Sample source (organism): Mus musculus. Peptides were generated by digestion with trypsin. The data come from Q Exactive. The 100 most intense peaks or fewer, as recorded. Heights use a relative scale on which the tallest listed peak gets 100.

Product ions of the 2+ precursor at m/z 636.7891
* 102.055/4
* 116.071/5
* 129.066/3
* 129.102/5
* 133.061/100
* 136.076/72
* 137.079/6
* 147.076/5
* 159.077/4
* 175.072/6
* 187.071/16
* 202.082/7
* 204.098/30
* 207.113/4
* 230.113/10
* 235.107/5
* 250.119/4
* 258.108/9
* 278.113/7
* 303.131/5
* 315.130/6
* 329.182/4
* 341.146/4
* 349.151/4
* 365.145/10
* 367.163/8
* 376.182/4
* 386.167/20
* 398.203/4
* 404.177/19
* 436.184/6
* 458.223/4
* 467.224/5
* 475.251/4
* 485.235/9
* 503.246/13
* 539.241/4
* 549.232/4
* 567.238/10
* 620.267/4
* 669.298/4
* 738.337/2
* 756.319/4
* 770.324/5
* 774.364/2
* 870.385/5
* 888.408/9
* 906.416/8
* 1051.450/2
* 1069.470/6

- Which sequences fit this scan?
  SSTGAVTTSNYAN
How sure: 99%
Also possible: none close

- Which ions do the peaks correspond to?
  {"129.066": "internal GA", "133.061": "y1", "136.076": "Imm-Y", "137.079": "Imm-Y 13C", "147.076": "a2", "159.077": "internal TG", "175.072": "b2", "187.071": "y2-NH3", "202.082": "internal SN", "204.098": "y2", "207.113": "internal YA-CO", "230.113": "internal TGA", "235.107": "internal YA", "250.119": "internal NY-CO", "258.108": "b3-H2O", "278.113": "internal NY", "303.131": "internal TSN", "315.130": "b4-H2O", "329.182": "internal TGAV", "349.151": "y3-H2O", "365.145": "internal SNY", "367.163": "y3", "376.182": "a5", "386.167": "b5-H2O", "404.177": "b5", "436.184": "internal SNYA", "475.251": "a6", "485.235": "b6-H2O", "503.246": "b6", "770.324": "y7", "774.364": "b9-H2O", "888.408": "b10-H2O", "906.416": "b10", "1069.470": "b11"}

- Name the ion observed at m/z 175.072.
  Peak m/z 175.072 -> b2: the first 2 residues (SS), charge 1+.

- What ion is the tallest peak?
  The peak at m/z 133.061 is assigned to y1, which represents the last residue (N), charge 1+.

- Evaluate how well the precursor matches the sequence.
  Theoretical m/z = 636.7888, thus error = +0.5 ppm.

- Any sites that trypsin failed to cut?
  No, none.